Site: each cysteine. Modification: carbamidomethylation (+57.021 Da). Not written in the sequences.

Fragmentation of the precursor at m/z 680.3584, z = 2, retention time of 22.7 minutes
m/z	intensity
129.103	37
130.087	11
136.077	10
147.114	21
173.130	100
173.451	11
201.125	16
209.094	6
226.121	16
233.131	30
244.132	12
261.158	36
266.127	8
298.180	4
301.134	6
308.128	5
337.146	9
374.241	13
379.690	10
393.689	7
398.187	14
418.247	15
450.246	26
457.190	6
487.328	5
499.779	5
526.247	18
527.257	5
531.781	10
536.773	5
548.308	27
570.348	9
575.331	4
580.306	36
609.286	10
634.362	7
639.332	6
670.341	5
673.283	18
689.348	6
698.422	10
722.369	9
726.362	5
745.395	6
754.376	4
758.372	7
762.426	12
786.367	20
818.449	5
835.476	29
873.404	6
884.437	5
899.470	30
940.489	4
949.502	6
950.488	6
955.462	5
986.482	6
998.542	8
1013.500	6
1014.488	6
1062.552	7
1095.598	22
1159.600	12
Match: SLPYHQM[+15.9949]ILNK (near certain)
Modifications: oxidation on M7 | Molecular formula: C61H98N16O17S | Monoisotopic mass: 1358.7017 Da | Intensity explained: 67% | Bond coverage: 9 of 10 | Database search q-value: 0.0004 | From protein: Aspartate--ammonia ligase (asnA, P58824) | Species: Fusobacterium nucleatum | Precursor neutral mass: 1358.702 Da | Stretches of unproven order: S1-L2
Peaks accounted for: 129.103 [y1-H2O], 130.087 [y1-NH3], 136.077 [imm. Y], 147.114 [y1], 173.130 [a2], 201.125 [b2], 244.132 [y2-NH3], 261.158 [y2], 266.127 [int. HQ], 298.180 [b3], 301.134 [int. YH], 374.241 [y3], 398.187 [int. PYH], 418.247 [y7-CH4SO^2], 450.246 [y7^2], 487.328 [y4], 499.779 [y8-CH4SO^2], 526.247 [int. PYHQ], 531.781 [y8^2], 548.308 [y9-CH4SO^2], 580.306 [y9^2], 634.362 [y5], 673.283 [int. PYHQM[+15.9949]], 698.422 [y6-CH4SO], 726.362 [b6], 745.395 [y6-NH3], 762.426 [y6], 786.367 [int. PYHQM[+15.9949]I], 873.404 [b7], 986.482 [b8], 1062.552 [y8], 1095.598 [y9-CH4SO], 1159.600 [y9]

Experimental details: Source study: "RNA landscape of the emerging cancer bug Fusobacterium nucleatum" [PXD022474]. Species of origin: Fusobacterium nucleatum subsp. nucleatum ATCC 23726. Cleavage enzyme: trypsin. Instrument: Orbitrap Fusion (fragmentation by HCD).